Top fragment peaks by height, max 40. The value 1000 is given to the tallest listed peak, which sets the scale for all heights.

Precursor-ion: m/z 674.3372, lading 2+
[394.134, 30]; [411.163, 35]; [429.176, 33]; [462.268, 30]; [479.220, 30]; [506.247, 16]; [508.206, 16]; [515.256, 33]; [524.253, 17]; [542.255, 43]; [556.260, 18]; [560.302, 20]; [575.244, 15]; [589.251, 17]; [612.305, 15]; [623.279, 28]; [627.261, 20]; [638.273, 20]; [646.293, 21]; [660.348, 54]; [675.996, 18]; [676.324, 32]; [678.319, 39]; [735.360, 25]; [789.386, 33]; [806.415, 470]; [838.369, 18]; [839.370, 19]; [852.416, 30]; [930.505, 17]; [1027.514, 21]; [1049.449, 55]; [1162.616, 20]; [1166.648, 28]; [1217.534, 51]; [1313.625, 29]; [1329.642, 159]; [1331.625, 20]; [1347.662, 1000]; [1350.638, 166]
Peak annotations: 411.163 [b4-H2O], 429.176 [b4], 524.253 [b5-H2O], 542.255 [b5], 678.319 [b7-H2O], 789.386 [y7-NH3], 806.415 [y7], 1347.662 [precursor]
Ranked matches: {"EGNQIPGFSDRK": "uncertain, 60%", "other": "uncertain, 40%"}
Precursor neutral mass: 1346.660 Da

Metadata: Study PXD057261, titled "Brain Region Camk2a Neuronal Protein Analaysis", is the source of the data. This sample is of Mus musculus origin. Experimental condition: extract: BONCAT-labelled protein enrichment (DBCO beads). Digestion protease: trypsin. Instrument | timsTOF Pro.